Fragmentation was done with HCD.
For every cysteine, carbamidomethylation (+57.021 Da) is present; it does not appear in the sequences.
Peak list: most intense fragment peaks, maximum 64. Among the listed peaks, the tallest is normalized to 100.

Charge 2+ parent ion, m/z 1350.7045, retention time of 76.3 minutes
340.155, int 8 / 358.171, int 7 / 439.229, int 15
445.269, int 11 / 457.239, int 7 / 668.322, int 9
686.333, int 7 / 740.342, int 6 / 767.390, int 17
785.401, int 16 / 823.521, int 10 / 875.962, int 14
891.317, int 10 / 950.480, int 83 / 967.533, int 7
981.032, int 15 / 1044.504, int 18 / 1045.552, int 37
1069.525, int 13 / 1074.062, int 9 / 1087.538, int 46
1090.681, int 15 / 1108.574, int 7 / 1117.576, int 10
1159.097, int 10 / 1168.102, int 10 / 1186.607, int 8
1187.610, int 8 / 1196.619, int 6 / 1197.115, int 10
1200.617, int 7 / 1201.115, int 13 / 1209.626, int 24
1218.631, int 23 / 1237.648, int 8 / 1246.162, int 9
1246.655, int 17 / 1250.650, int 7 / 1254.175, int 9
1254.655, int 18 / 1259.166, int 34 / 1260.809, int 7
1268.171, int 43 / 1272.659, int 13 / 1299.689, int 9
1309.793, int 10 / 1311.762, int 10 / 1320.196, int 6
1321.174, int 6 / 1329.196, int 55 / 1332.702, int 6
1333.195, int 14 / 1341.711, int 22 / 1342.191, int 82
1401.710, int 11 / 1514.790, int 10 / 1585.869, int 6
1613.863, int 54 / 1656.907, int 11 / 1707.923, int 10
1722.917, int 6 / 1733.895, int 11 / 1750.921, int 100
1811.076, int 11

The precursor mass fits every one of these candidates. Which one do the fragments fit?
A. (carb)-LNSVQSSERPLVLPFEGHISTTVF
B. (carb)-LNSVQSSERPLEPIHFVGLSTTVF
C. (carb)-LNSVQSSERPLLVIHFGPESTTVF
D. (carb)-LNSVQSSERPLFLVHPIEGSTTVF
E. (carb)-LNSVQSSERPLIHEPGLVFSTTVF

Option D. How many b and y ions does each candidate match? 11 for A, 11 for B, 11 for C, 22 for D and 12 for E.

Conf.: 99%
Annotation:
* 358.171 = b3
* 439.229 = b4-H2O
* 457.239 = b4
* 740.342 = y7
* 875.962 = b15^2+
* 950.480 = y9
* 981.032 = b17^2+
* 1044.504 = b9
* 1045.552 = b18^2+
* 1069.525 = y10-H2O
* 1074.062 = b19^2+
* 1087.538 = y10
* 1108.574 = b20-H2O^2+
* 1117.576 = b20^2+
* 1159.097 = b21-H2O^2+
* 1168.102 = b21^2+
* 1186.607 = y11
* 1187.610 = y11 isotope
* 1209.626 = b22-H2O^2+
* 1218.631 = b22^2+
* 1259.166 = b23-H2O^2+
* 1268.171 = b23^2+
* 1272.659 = y23^2+
* 1299.689 = y12
* 1342.191 = precursor-NH3^2+
* 1401.710 = b12
* 1514.790 = b13
* 1585.869 = a14
* 1613.863 = b14
* 1656.907 = y15
* 1722.917 = a15
* 1733.895 = b15-NH3
* 1750.921 = b15